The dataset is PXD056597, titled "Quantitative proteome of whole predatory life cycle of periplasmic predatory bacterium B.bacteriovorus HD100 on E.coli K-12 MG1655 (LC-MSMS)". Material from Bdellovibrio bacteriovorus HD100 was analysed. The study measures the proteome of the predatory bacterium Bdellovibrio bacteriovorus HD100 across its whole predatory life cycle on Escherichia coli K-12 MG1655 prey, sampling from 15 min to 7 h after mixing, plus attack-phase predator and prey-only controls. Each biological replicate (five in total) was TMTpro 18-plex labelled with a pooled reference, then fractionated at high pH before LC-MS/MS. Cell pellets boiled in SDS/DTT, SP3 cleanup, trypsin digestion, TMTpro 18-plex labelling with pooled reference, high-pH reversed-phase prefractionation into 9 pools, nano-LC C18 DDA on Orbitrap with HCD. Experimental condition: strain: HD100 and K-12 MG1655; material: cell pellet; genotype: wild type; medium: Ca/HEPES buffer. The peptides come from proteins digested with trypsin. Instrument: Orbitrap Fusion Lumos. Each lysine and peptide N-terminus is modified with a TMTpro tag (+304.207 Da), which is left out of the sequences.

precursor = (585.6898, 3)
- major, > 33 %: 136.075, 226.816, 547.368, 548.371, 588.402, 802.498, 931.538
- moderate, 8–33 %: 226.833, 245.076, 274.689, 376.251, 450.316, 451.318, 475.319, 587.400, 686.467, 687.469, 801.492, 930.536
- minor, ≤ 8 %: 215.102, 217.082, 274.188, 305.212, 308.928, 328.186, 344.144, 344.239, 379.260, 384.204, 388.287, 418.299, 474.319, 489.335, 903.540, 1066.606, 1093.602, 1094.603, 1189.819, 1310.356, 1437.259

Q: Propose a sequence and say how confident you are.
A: AVLVDEYLPK (0.99)

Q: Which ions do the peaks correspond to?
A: imm(Y) at 136.075, int(VD) at 215.102, int(DE-CO) at 217.082, int(DE) at 245.076, y2²⁺ at 274.689, tag ion at 305.212, int(LVD) at 328.186, int(VDE) at 344.144, b1 at 376.251, y1 at 451.318, b2 at 475.319, y2 at 548.371, b3 at 588.402, b4 at 687.469, b5 at 802.498, a6 at 903.540, b6 at 931.538, a7 at 1066.606, b7 at 1094.603